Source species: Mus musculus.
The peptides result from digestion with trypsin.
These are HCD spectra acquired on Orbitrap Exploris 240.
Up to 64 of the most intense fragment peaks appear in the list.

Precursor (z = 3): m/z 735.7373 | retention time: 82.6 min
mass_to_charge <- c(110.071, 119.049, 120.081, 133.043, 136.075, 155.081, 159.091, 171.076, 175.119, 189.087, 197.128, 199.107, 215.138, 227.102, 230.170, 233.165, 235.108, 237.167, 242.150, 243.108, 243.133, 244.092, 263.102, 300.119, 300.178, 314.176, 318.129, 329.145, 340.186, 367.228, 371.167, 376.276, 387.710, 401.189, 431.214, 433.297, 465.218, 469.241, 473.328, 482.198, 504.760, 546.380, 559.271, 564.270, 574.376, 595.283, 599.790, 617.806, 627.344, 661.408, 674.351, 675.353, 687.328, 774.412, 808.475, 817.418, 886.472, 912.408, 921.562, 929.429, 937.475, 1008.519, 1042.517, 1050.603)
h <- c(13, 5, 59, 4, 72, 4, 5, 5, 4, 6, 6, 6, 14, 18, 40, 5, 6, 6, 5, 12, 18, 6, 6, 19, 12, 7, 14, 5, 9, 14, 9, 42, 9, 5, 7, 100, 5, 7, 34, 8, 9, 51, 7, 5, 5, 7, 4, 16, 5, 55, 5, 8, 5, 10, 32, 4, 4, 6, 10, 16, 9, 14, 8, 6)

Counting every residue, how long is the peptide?
Peptide length = 18 residues.

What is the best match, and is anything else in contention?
{"TSEIQGANQLLELFDLGK(tmt)": "99%"}

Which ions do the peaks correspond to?
- y1 +K(tmt), 376.28
- y2 +G, 433.30
- y3 +L, 546.38
- y4 +D, 661.41
- y5 +F, 808.48
- y6 +L, 921.56
- y7 +E, 1050.60
- b2 +TS, 189.09
- b3 +E, 318.13
- b4 +I, 431.21
- b5 +Q, 559.27
- b7 +GA, 687.33
- b9 +NQ, 929.43
- b10 +L, 1042.52
- b2-H2O, 171.08
- b3-H2O, 300.12
- b9-NH3, 912.41
- int(EI-CO), 215.14
- int(FD-CO), 235.11
- int(IQ), 242.15
- int(NQ), 243.11
- int(EI), 243.13
- int(FD), 263.10
- int(QGAN), 371.17
- imm(F), 120.08
- intact tag, 230.17

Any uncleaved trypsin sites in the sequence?
None were missed.